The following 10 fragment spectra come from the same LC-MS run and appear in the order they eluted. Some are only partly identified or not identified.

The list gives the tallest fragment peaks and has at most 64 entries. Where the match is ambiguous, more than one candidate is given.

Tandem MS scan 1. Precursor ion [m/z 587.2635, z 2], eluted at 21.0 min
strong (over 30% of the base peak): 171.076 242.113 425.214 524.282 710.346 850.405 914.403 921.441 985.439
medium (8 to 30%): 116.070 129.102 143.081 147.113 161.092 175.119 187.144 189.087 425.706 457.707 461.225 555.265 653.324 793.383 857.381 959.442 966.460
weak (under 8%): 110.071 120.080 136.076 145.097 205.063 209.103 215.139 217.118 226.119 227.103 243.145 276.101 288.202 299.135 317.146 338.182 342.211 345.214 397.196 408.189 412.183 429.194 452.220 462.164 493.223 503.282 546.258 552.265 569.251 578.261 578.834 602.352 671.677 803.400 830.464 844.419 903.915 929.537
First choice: STAGM(ox)GEVSYR 0.99
Calculated mass: 1172.5132 Da
Termini: one end was not made by the enzyme
Residues whose order the peaks leave open: S1-T2
Annotation: {"710.346": "y6+", "914.403": "y8+", "850.405": "y8-CH4SO+", "171.076": "b2-H2O+", "524.282": "y4+", "921.441": "y9-CH4SO+", "985.439": "y9+", "242.113": "b3-H2O+", "425.214": "y3+", "189.087": "b2+", "161.092": "a2+", "857.381": "y7+", "175.119": "y1+", "461.225": "y9-CH4SO++", "653.324": "y5+", "793.383": "y7-CH4SO+", "425.706": "y8-CH4SO++", "555.265": "precursor-CH4SO++", "457.707": "y8++", "317.146": "b4+", "338.182": "y2+", "276.101": "int. AGM(ox)", "299.135": "b4-H2O+", "429.194": "y7++", "493.223": "y9++", "205.063": "int. GM(ox)", "397.196": "y7-CH4SO++", "408.189": "y3-NH3+", "136.076": "immonium Y", "578.261": "precursor-H2O++"}

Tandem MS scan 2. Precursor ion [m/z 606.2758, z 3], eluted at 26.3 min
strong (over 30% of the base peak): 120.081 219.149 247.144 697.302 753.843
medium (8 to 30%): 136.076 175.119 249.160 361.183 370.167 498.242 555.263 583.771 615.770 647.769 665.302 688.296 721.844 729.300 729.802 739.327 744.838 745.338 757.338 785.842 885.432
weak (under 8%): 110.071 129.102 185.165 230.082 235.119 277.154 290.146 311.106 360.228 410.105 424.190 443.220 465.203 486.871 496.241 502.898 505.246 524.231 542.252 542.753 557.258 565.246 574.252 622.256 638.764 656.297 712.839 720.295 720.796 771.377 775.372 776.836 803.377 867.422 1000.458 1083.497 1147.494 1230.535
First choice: FVLYM(ox)M(diox)DKWGHADR 0.45 or FVLYM(ox)MDKW(diox)GHADR 0.40
Annotation, assuming the first: {"219.149": "a2+", "120.081": "immonium F", "753.843": "y12-CH4SO++", "247.144": "b2+", "697.302": "y11-CH4SO++", "615.770": "y10-CH4SO++", "785.842": "y12++", "175.119": "y1+", "729.802": "y11++ 13C", "555.263": "y5+", "729.300": "y11++", "647.769": "y10++", "249.160": "int. LY-CO", "498.242": "y4+", "361.183": "y3+", "136.076": "immonium Y", "776.836": "y12-H2O++", "574.252": "y9++", "638.764": "y10-H2O++", "290.146": "y2+", "1147.494": "y9+", "277.154": "int. LY", "360.228": "b3+", "720.796": "y11-H2O++ 13C", "720.295": "y11-H2O++", "424.190": "int. LYM(ox)", "311.106": "int. YM(ox)", "110.071": "immonium H", "1230.535": "y10-CH4SO+", "524.231": "y12+++", "565.246": "y9-H2O++"}

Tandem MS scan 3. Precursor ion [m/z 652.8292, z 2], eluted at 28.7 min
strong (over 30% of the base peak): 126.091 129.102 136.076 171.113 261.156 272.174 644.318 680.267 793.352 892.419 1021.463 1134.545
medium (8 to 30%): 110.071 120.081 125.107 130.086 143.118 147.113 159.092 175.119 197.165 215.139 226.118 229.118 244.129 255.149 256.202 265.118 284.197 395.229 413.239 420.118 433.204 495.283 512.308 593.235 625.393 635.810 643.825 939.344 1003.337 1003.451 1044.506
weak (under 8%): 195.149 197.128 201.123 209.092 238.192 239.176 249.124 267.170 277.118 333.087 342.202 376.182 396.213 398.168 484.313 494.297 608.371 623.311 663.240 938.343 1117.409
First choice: (ac)-KLEVLSC(cam)GDNK 0.90
Calculated mass: 1303.6442 Da
Residues whose order the peaks leave open: none
Annotation: {"1021.463": "y9+", "644.318": "precursor-NH3++", "793.352": "y7+", "680.267": "y6+", "129.102": "y1-H2O+", "261.156": "y2+", "892.419": "y8+", "1134.545": "y10+", "171.113": "b1+", "147.113": "y1+", "413.239": "b3+", "593.235": "y5+", "643.825": "precursor-H2O++", "1044.506": "b9+", "512.308": "b4+", "143.118": "a1+", "130.086": "y1-NH3+", "433.204": "y4+", "625.393": "b5+", "395.229": "b3-H2O+", "284.197": "b2+", "1003.451": "y9-H2O+", "420.118": "int. SC(cam)GD", "244.129": "y2-NH3+", "256.202": "a2+", "495.283": "b4-NH3+", "229.118": "int. EV", "494.297": "b4-H2O+", "201.123": "int. LS", "333.087": "int. C(cam)GD", "267.170": "b2-NH3+", "484.313": "a4+", "342.202": "int. LEV", "608.371": "b5-NH3+", "396.213": "b3-NH3+", "376.182": "y3+", "663.240": "y6-NH3+"}

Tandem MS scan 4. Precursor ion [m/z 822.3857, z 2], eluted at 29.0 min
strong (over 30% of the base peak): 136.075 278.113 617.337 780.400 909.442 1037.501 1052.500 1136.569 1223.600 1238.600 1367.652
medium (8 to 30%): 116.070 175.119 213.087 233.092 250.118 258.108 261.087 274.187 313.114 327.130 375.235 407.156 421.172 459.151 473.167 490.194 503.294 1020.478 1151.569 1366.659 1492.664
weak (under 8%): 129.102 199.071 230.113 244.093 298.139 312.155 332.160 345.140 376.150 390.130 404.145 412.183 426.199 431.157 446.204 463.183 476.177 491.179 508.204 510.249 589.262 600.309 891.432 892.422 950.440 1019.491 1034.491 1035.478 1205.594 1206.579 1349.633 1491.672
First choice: YNE(me)SVQEYNQTVR 0.90
Calculated mass: 1642.7587 Da
Residues whose order the peaks leave open: Y1-N2
Annotation: {"1037.501": "y8+", "278.113": "b2+", "136.075": "immonium Y", "909.442": "y7+", "780.400": "y6+", "1223.600": "y10+", "1136.569": "y9+", "617.337": "y5+", "1367.652": "y11+ 13C", "261.087": "b2-NH3+", "1020.478": "y8-NH3+", "1366.659": "y11+", "175.119": "y1+", "421.172": "b3+", "490.194": "b4-H2O+", "375.235": "y3+", "503.294": "y4+", "327.130": "int. NE(me)S-H2O", "250.118": "a2+", "258.108": "int. NE(me)", "407.156": "int. EYN", "274.187": "y2+", "1019.491": "y8-H2O+", "230.113": "int. QT", "891.432": "y7-H2O+", "1206.579": "y10-NH3+", "1349.633": "y11-NH3+", "404.145": "b3-NH3+", "508.204": "b4+", "892.422": "y7-NH3+", "589.262": "b5-H2O+", "491.179": "b4-NH3+", "510.249": "y8-H2O++", "600.309": "y5-NH3+", "345.140": "int. NE(me)S", "1205.594": "y10-H2O+"}

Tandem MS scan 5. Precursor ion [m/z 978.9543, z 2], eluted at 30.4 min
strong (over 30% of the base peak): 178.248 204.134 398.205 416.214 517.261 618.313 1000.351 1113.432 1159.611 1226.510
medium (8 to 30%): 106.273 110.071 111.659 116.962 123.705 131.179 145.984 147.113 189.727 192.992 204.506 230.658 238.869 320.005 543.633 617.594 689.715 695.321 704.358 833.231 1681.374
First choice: ASEEN(deam)EHSDIIITTPDGK 0.90
Calculated mass: 1955.8960 Da
Residues whose order the peaks leave open: A1-H7, S8-D9, P15-D16
Annotation: {"416.214": "y4+", "204.134": "y2+", "1226.510": "b11+", "1113.432": "b10+", "618.313": "y6+", "1000.351": "b9+", "398.205": "y4-H2O+", "1159.611": "y11+", "517.261": "y5+", "147.113": "y1+", "704.358": "y13-H2O++", "110.071": "immonium H"}

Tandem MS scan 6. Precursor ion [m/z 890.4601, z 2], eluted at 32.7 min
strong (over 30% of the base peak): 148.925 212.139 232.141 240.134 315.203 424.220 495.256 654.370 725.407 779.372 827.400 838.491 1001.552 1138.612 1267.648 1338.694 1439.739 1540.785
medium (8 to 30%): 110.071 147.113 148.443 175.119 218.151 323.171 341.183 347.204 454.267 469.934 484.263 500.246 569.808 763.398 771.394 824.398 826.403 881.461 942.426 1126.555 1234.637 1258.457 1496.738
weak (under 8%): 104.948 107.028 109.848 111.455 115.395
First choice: (+26)-NVTTAEHYLAGIHATR 0.90
Calculated mass: 1778.9064 Da
Residues whose order the peaks leave open: N1-V2, G11-I12, A14-T15
Annotation: {"212.139": "a2+", "1001.552": "y9+", "1138.612": "y10+", "838.491": "y8+", "1338.694": "y12+", "1439.739": "y13+", "725.407": "y7+", "1267.648": "y11+", "1540.785": "y14+", "654.370": "y6+", "240.134": "b2+", "495.256": "b5-H2O+", "424.220": "b4-H2O+", "779.372": "b7+", "175.119": "y1+", "484.263": "y4+", "341.183": "b3+", "881.461": "precursor-H2O++", "942.426": "b8+", "1126.555": "b10+", "110.071": "immonium H", "347.204": "y3+", "569.808": "y10++", "323.171": "b3-H2O+"}

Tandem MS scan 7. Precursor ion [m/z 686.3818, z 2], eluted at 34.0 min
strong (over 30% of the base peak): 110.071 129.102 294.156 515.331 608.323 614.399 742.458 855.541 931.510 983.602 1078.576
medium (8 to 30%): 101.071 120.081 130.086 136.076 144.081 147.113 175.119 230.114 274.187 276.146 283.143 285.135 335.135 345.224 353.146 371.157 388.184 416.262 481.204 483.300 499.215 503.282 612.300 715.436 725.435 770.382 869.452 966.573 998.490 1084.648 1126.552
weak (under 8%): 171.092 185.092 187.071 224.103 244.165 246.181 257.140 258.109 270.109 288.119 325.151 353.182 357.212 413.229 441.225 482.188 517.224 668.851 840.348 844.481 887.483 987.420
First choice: EGTTQLQVVAAVR 0.99
Calculated mass: 1370.7518 Da
Termini: one end was not made by the enzyme
Residues whose order the peaks leave open: E1-G2
Annotation: {"742.458": "y7+", "855.541": "y8+", "614.399": "y6+", "515.331": "y5+", "983.602": "y9+", "416.262": "y4+", "175.119": "y1+", "1084.648": "y10+", "230.114": "int. TQ", "612.300": "b6-H2O+", "345.224": "y3+", "499.215": "b5-H2O+", "966.573": "y9-NH3+", "101.071": "immonium Q", "371.157": "b4-H2O+", "725.435": "y7-NH3+", "388.184": "int. GTTQ", "274.187": "y2+", "270.109": "b3-H2O+", "288.119": "b3+", "187.071": "b2+", "517.224": "b5+"}

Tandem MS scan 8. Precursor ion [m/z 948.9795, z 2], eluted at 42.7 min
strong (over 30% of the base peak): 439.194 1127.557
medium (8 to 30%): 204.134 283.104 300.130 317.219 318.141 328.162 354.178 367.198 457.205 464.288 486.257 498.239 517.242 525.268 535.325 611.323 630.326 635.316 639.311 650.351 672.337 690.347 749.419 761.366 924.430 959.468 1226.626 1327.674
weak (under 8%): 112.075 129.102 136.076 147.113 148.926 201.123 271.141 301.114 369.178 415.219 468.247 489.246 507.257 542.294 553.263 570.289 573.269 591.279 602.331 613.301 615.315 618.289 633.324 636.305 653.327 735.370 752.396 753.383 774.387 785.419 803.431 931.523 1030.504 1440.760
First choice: EGNK(fo)ITVPAGQYIMYGK 0.90
Calculated mass: 1895.9451 Da
Residues whose order the peaks leave open: E1-N3, G10-Q11
Annotation: {"1127.557": "y10+", "439.194": "b4-H2O+", "1327.674": "y12+", "457.205": "b4+", "630.326": "int. PAGQYI", "517.242": "int. PAGQY", "283.104": "b3-H2O+", "354.178": "int. PAGQ", "498.239": "y4+", "367.198": "y3+", "1226.626": "y11+", "204.134": "y2+", "959.468": "y8+", "611.323": "y5+", "328.162": "int. GNK(fo)", "635.316": "b12-NH3++", "129.102": "y1-H2O+", "147.113": "y1+", "1440.760": "y13+", "774.387": "y6+", "653.327": "b6-H2O+", "301.114": "b3+", "201.123": "int. TV", "271.141": "int. NK(fo)", "542.294": "a5+", "752.396": "b7-H2O+", "1030.504": "y9+", "136.076": "immonium Y", "753.383": "b7-NH3+", "570.289": "b5+", "553.263": "b5-NH3+"}

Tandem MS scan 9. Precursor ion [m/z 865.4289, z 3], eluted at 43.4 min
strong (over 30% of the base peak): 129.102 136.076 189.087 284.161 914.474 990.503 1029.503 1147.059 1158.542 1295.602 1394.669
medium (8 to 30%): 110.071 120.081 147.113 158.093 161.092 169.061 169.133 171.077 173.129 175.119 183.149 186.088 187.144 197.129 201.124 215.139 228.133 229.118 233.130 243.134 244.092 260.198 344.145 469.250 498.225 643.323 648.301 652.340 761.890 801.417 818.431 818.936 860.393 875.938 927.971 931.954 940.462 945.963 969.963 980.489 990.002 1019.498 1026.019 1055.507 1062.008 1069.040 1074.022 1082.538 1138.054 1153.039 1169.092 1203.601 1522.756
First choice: TSIENAVQ(deam)DIKVHEDGTITFGYR 0.98
Calculated mass: 2593.2660 Da
Residues whose order the peaks leave open: T1-S2, N5-A6, G16-I18, T19-Y22
Annotation: {"1295.602": "y11+", "1158.542": "y10+", "914.474": "y8+", "136.076": "immonium Y", "1029.503": "y9+", "1394.669": "y12+", "990.503": "y17++ 13C", "1147.059": "y20++", "189.087": "b2+", "284.161": "b3-H2O+", "1082.538": "y19++", "940.462": "y16++", "990.002": "y17++", "120.081": "immonium F", "818.936": "y14++ 13C", "1522.756": "y13+", "110.071": "immonium H", "175.119": "y1+", "161.092": "a2+", "1074.022": "y19-NH3++", "818.431": "y14++", "648.301": "y11++", "344.145": "int. VQ(deam)D", "761.890": "y13++", "201.124": "int. SI", "215.139": "int. TI", "875.938": "y15++", "643.323": "y5+", "173.129": "int. SI-CO", "243.134": "int. IE", "186.088": "int. NA", "1203.601": "y21++", "171.077": "b2-H2O+", "931.954": "y16-NH3++", "197.129": "int. TI-H2O", "244.092": "int. EN", "1138.054": "y20-H2O++", "187.144": "int. TI-CO", "229.118": "int. VQ(deam)", "158.093": "y1-NH3+"}

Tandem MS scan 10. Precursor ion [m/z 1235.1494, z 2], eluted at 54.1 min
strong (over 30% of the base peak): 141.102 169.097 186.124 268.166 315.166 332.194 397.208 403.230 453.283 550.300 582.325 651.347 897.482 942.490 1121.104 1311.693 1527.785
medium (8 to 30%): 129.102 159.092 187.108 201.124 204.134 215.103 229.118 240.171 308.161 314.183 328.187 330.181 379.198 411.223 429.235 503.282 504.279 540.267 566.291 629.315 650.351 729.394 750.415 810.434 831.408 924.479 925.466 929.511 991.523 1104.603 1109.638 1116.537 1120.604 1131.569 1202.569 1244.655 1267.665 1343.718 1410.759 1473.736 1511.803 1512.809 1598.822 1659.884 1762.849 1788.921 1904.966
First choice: EVPAVK(cm)EFTVSDLVFVTFAQGK 0.70
Annotation: {"651.347": "y6+", "268.166": "int. VPA", "897.482": "y8+", "403.230": "y4+", "550.300": "y5+", "1311.693": "y12+", "186.124": "y2-H2O+", "332.194": "y3+", "397.208": "b4+", "315.166": "y3-NH3+", "1121.104": "y20++", "204.134": "y2+", "1512.809": "y14+ 13C", "328.187": "int. DLV", "750.415": "y7+", "314.183": "y3-H2O+", "379.198": "b4-H2O+", "1511.803": "y14+", "229.118": "b2+", "201.124": "a2+", "129.102": "y1-H2O+", "1410.759": "y13+", "1109.638": "y10+", "308.161": "b3-H2O+", "1473.736": "b13+", "187.108": "y2-NH3+"}

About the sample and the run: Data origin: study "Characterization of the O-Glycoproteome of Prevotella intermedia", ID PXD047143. Taxon: Prevotella intermedia ATCC 25611 = DSM 20706. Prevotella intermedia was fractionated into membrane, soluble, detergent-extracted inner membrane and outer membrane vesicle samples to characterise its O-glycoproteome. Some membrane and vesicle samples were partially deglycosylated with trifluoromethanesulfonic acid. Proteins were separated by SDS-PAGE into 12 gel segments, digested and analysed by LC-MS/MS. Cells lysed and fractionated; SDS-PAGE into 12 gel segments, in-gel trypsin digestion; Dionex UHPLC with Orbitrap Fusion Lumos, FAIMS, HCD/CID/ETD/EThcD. Sample details: strain: ATCC 25611. Peptides were generated by digestion with trypsin. The instrument was Orbitrap Fusion Lumos.